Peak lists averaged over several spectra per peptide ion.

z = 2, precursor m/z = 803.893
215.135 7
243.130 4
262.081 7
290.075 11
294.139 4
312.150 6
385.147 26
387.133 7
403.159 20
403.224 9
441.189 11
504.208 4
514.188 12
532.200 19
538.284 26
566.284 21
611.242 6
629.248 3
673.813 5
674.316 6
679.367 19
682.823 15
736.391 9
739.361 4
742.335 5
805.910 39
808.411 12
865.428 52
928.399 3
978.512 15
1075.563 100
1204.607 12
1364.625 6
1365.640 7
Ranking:
- ELC[+57.0215]EPLGEIYEVR	99%
Mods: carbamidomethylation on C3
Formula: C70H111N17O24S
Theoretical neutral mass: 1605.7709 Da
Share of listed intensity explained: 87%
Order not shown by the fragments: E11-R13
Matched peaks: y3 at 403.224 | y4 at 566.284 | y5 at 679.367 | y6 at 808.411 | y7 at 865.428 | y8 at 978.512 | y9 at 1075.563 | y9^2 at 538.284 | y10 at 1204.607 | y11 at 1364.625 | y11^2 at 682.823 | y12^2 at 739.361 | b2 at 243.130 | b3 at 403.159 | b4 at 532.200 | b5 at 629.248 | b6 at 742.335 | b8 at 928.399 | y11-18^2 at 673.813 | b3-18 at 385.147 | b4-18 at 514.188 | b5-18 at 611.242 | a2 at 215.135 | a4 at 504.208 | C[+57.0215]E-28 internal at 262.081 | C[+57.0215]E internal at 290.075 | C[+57.0215]EP internal at 387.133 | y11-18^2 13C at 674.316 | y11 13C at 1365.640

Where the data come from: The sample was obtained from Zea mays. Precursor fragmentation: CID.